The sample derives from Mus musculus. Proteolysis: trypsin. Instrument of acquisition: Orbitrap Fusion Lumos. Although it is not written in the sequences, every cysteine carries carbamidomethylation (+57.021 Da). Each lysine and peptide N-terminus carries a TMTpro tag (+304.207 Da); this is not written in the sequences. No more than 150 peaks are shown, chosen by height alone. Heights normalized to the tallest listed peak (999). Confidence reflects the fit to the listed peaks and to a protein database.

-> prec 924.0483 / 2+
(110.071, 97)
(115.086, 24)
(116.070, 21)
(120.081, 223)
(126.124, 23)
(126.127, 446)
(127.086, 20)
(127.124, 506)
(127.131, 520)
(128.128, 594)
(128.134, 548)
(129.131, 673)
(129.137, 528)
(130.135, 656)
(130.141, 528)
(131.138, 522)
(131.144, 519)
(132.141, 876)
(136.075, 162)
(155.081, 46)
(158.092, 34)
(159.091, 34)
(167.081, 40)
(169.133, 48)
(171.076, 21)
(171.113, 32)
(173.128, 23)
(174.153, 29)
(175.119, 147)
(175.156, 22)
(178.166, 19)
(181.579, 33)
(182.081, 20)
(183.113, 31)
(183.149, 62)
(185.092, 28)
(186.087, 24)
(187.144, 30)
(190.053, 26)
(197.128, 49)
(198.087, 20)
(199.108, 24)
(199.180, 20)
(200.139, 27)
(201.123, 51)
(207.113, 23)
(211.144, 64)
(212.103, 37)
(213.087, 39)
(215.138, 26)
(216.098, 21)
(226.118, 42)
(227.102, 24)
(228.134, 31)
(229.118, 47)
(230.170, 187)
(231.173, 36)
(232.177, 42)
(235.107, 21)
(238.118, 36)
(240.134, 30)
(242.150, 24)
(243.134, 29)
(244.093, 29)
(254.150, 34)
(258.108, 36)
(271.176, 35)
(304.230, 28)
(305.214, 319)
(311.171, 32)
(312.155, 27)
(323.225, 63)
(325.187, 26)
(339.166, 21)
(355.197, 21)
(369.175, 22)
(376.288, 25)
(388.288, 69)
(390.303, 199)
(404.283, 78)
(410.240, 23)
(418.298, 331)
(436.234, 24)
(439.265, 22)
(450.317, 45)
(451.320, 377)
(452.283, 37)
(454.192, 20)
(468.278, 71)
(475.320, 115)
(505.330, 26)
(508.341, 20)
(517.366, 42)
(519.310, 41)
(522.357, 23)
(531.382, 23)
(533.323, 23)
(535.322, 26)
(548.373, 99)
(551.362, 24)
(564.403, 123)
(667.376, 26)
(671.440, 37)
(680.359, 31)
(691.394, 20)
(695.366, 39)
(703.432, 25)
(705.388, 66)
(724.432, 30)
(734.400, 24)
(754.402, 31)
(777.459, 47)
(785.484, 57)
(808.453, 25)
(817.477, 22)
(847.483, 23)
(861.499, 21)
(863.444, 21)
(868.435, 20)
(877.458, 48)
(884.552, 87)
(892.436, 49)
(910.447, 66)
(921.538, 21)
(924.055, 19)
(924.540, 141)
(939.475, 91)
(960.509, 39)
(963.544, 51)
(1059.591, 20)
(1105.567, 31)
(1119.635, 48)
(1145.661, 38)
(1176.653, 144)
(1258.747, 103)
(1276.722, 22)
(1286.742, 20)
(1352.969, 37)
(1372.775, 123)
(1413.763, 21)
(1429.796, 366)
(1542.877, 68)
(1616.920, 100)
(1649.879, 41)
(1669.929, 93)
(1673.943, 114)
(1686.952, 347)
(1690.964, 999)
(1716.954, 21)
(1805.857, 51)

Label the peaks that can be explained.
y1 +R at 175.119; y8 at 963.544; y10 +GV at 1119.635; y11 +G at 1176.653; y13 +PV at 1372.775; y14 +G at 1429.796; b1 +L at 418.298; b2 +G at 475.320; b4 +PV at 671.440; b6 +GG at 785.484; b7 +V at 884.552; b9 +FN at 1145.661; b10 +L at 1258.747; y1-NH3 at 158.092; y2-NH3 at 271.176; b13-NH3 at 1542.877; a1 at 390.303; internal GPV at 254.150; internal GPVG at 311.171; internal PVGGV at 410.240; imm. F at 120.081; intact tag at 305.214; tag reporter at 126.124; tag reporter at 126.127; tag reporter at 127.124; tag reporter at 127.131; tag reporter at 128.128; tag reporter at 128.134; tag reporter at 129.131; tag reporter at 129.137; tag reporter at 130.135; tag reporter at 130.141; tag reporter at 131.138; tag reporter at 131.144; tag reporter at 132.141

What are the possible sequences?
LGPVGGVFNLAMVLR
Confidence in the match: very strong, 99%

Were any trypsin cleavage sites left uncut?
No missed cleavages.

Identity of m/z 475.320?
m/z 475.320 is identified as b2, representing the first 2 residues (LG), charge 1+.